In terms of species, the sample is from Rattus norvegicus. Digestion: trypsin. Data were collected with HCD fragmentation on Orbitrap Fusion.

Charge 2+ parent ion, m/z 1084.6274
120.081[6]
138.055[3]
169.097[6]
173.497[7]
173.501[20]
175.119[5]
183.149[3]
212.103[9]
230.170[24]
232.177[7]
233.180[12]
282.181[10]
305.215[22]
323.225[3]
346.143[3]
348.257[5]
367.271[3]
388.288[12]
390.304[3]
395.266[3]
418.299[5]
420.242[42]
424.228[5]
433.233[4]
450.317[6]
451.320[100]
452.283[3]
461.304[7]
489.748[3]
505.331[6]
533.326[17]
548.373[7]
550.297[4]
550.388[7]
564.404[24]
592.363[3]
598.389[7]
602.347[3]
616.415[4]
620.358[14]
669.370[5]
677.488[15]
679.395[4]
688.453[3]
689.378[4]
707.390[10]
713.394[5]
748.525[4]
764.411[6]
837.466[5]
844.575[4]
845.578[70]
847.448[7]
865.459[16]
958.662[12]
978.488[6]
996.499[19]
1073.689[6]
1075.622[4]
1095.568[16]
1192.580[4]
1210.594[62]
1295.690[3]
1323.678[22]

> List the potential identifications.
1) [TMTpro]-DLSSGTMVDIPALIK[TMTpro] | 99%

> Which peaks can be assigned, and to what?
y1 +K[TMTpro] = 451.320, y2 +I = 564.404, y3 +L = 677.488, y4 +A = 748.525, y5 +P = 845.578, y6 +I = 958.662, y7 +D = 1073.689, b1 +[TMTpro]-D = 420.242, b2 +L = 533.326, b3 +S = 620.358, b4 +S = 707.390, b5 +G = 764.411, b6 +T = 865.459, b7 +M = 996.499, b8 +V = 1095.568, b9 +D = 1210.594, b10 +I = 1323.678, b3-H2O = 602.347, b4-H2O = 689.378, b6-H2O = 847.448, b7-H2O = 978.488, b9-H2O = 1192.580, a2 = 505.331, a3 = 592.363, a4 = 679.395, a6 = 837.466, a10 = 1295.690, precursor-H2O++ = 1075.622, internal-PA = 169.097, internal-IPA = 282.181, internal-MVD = 346.143, internal-IPAL = 395.266, cleaved tag = 305.215